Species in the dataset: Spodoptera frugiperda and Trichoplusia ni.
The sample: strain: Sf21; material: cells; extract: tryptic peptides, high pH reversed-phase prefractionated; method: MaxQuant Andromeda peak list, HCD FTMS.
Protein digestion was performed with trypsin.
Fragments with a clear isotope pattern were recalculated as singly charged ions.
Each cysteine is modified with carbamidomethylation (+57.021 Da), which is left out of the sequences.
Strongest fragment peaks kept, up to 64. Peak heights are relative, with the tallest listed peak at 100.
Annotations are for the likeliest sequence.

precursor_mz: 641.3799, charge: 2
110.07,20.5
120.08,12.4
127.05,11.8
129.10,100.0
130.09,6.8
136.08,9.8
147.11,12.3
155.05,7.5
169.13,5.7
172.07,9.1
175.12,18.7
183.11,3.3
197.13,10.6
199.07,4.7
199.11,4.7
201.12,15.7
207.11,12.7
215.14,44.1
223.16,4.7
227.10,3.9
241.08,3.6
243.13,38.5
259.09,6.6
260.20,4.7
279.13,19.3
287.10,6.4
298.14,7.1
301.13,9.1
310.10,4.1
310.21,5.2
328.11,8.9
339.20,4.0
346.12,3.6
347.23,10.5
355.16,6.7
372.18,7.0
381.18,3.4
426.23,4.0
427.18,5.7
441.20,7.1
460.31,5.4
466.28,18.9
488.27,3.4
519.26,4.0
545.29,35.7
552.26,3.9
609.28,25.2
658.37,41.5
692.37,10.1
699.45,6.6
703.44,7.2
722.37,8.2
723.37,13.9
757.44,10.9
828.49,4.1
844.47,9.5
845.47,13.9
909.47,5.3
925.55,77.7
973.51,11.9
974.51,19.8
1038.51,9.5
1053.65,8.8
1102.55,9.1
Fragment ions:
175.12  y1+
201.12  a2+
339.20  b3-H2O+
699.45  y6+
828.49  y7+
925.55  y8+
1053.65  y9+
Interpretation: DLKPENLLLAR (90%); DLKTHNILLSK (5%)
Another sequence also explains some of the peaks.
Modified residues: none
Theoretical neutral mass: 1280.7452 Da
Share of listed intensity explained: 16%
Bond coverage: 5 of 10
Measured neutral mass: 1280.745 Da
Order taken from the database: D1-L2, N6-A10